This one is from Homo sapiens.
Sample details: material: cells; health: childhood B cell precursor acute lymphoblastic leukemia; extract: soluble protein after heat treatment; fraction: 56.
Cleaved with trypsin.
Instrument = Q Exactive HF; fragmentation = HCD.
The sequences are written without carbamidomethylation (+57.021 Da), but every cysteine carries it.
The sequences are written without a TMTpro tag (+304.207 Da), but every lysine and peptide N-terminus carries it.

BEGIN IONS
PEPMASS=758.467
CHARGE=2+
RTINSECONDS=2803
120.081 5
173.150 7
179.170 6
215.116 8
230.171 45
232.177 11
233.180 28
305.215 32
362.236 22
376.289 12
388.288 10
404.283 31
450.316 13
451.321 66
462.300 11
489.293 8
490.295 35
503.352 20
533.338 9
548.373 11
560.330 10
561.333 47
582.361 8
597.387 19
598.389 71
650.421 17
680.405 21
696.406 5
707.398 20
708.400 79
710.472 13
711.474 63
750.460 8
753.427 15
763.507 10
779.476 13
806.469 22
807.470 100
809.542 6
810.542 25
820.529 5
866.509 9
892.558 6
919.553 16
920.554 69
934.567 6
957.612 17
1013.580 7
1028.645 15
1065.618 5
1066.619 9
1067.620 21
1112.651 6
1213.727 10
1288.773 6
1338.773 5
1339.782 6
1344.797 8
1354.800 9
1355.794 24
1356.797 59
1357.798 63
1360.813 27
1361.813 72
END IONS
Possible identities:
1. VVFLGNMK: 99%
Modifications: only the fixed ones; Monoisotopic mass: 1514.9140 Da; Bonds covered: 7 of 7; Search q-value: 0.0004; Protein match: Coronin-2B (CORO2B, Q9UQ03)
Ions assigned:
451.32: y1
582.36: y2
696.41: y3
753.43: y4
866.51: y5
1013.58: y6
1112.65: y7
404.28: b1
503.35: b2
650.42: b3
763.51: b4
820.53: b5
934.57: b6
1065.62: b7
376.29: a1
120.08: Imm-F
305.22: whole tag